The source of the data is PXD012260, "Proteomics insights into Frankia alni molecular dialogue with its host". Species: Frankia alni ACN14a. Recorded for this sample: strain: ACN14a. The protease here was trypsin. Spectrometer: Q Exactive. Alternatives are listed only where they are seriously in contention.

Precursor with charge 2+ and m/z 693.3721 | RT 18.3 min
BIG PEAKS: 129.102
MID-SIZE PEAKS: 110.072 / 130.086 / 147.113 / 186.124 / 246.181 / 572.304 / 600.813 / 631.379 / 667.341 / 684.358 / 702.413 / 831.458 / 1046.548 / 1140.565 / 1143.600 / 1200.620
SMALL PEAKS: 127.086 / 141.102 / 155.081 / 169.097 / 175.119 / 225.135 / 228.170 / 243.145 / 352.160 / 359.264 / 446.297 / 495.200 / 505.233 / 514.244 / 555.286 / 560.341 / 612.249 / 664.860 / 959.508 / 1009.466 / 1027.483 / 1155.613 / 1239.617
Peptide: GKGPSQEAANSLVK, probability 0.99
Chemical formula: C58H100N18O21
Calculated monoisotopic mass: 1384.7310 Da
Precursor mass error: -1.0 ppm
Share of listed intensity explained: 84%
Bonds covered: 13 of 13
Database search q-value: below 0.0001
Protein's organism: Frankia alni
Measured neutral mass: 1384.730 Da
Residues whose order the peaks leave open: none
Labelled peaks: 127.086: internal-GP-CO; 129.102: y1-H2O; 130.086: y1-NH3; 147.113: y1; 155.081: internal-GP; 169.097: b2-NH3; 186.124: b2; 225.135: b3-H2O; 228.170: y2-H2O; 243.145: b3; 246.181: y2; 359.264: y3; 446.297: y4; 505.233: b11-H2O 2+; 514.244: b11 2+; 555.286: b6; 560.341: y5; 572.304: y11 2+; 600.813: y12 2+; 631.379: y6; 664.860: y13 2+; 702.413: y7; 831.458: y8; 959.508: y9; 1009.466: b11-H2O; 1027.483: b11; 1046.548: y10; 1140.565: b12; 1143.600: y11; 1200.620: y12